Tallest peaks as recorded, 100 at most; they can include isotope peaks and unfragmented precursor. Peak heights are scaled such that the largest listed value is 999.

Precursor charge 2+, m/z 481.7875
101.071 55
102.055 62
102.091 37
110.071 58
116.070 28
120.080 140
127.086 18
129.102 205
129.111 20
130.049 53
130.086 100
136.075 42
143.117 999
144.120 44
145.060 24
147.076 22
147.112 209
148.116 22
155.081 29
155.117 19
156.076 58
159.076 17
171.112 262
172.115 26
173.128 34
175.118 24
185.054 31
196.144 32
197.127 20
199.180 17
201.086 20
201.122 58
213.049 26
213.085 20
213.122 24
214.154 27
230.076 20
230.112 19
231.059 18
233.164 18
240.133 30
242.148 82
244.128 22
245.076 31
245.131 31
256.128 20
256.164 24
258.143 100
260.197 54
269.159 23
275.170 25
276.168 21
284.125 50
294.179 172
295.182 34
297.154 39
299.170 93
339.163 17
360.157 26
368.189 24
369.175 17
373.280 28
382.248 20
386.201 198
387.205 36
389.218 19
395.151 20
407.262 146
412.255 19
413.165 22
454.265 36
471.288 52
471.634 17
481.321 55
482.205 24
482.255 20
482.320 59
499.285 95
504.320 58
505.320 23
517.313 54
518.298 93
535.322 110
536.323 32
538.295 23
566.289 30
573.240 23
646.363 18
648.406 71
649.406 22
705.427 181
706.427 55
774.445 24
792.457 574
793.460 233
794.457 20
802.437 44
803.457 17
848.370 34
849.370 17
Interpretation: GLSGIQIFK (high)
Theoretical neutral mass: 961.5597 Da
Precursor mass error: +0.8 ppm
Explained intensity: 72%
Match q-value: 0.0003
Protein's organism: Blautia producta
Measured neutral mass: 961.560 Da
Explained peaks:
immonium Q: 101.07
immonium F: 120.08
y1-H2O: 129.10
y1-NH3: 130.09
a2: 143.12
a2 iso1: 144.12
int SG: 145.06
y1: 147.11
y1 iso1: 148.12
b2: 171.11
b2 iso1: 172.12
int LS-CO: 173.13
int LS: 201.12
int IQ-CO: 214.15
b3-H2O: 240.13
int IQ: 242.15
b3: 258.14
y2-H2O: 276.17
y2: 294.18
y2 iso1: 295.18
b4-H2O: 297.15
int GIQ: 299.17
int SGIQ: 386.20
int SGIQ iso1: 387.21
int QIF: 389.22
y3: 407.26
int GIQI: 412.26
y4-H2O: 517.31
y4-NH3: 518.30
y4: 535.32
y4 iso1: 536.32
b6-H2O: 538.30
y5: 648.41
y5 iso1: 649.41
y6: 705.43
y6 iso1: 706.43
y7-H2O: 774.45
y7: 792.46
y7 iso1: 793.46
y7 iso2: 794.46

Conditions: Sample from Blautia producta ATCC 27340 = DSM 2950. The sample: strain: DSM 2950; genome: CP039126; material: cells; time: exponential phase; medium: YCFA; extract: low-molecular-weight fraction, basic depletion (ACN/TEAB). The proteins were cleaved with trypsin. Fragmentation by HCD.